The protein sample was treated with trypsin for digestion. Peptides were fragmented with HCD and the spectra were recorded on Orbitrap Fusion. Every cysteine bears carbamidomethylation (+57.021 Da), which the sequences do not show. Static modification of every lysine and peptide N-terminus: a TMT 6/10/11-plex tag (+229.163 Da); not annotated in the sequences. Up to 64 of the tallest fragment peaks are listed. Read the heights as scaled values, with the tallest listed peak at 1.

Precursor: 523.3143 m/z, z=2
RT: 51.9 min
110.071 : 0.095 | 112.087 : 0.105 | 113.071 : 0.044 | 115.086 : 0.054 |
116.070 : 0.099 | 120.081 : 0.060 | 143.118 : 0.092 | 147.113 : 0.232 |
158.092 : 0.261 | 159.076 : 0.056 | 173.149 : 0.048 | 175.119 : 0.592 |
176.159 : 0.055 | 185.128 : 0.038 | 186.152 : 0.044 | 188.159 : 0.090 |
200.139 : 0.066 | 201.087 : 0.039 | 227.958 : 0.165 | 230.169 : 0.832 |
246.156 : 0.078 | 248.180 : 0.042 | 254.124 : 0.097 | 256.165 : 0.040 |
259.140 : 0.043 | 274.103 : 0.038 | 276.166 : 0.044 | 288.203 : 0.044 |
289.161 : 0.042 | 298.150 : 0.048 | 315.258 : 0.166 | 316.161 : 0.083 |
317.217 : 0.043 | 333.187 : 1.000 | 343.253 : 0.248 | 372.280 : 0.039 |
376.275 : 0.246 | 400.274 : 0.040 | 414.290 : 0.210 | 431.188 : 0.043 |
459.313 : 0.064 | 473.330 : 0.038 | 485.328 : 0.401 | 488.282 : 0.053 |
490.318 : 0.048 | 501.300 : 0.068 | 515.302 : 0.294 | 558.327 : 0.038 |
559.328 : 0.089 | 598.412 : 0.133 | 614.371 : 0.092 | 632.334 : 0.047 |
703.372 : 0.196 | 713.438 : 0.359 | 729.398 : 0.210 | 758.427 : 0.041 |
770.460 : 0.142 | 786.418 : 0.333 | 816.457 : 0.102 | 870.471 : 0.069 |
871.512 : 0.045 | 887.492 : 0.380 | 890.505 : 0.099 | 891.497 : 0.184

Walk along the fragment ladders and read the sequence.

Precursor at m/z 523.3143 and 2+, hence neutral mass 1044.614 Da.

y-ion series, C-terminus onward, starting at 19.018 (water plus a proton):
y1 175.119: +156.101 = R
y2 276.166: +101.047 = T
y3 333.187: +57.021 = G
y? 632.334: +299.147 = a gap consistent with L/I + W
y? 703.372: +71.038 = A
Difference between MH+ and the last y ion: 342.25 = L/I with the terminal +229.16

b series read N-terminus first; origin at a proton (1.007):
b1 343.253: +342.246 = L/I with the terminal +229.16
b2 414.290: +71.037 = A
b3 485.328: +71.038 = A
b4 598.412: +113.084 = L/I
b5 713.438: +115.026 = D
b6 770.460: +57.022 = G
b7 871.512: +101.052 = T
Gap between the last b ion and the whole peptide (MH+, less water): 156.10 = R

With a calculated mass of 1044.613 Da, LAALDGTR is the matched peptide. The steps do not tell L from I, so the letters chosen there are not shown by the ladders.

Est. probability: 99%
Fragment ions: y1 (175.119), y2 (276.166), y3 (333.187), y6 (632.334), y7 (703.372), b1 (343.253), b2 (414.290), b3 (485.328), b4 (598.412), b5 (713.438), b6 (770.460), b7 (871.512), y1-NH3 (158.092), y2-NH3 (259.140), y3-NH3 (316.161), y4-NH3 (431.188), a1 (315.258), internal GT (159.076), internal AL (185.128), internal AAL (256.165), internal DGT (274.103), R-NH3 immonium (112.087), intact tag (230.169)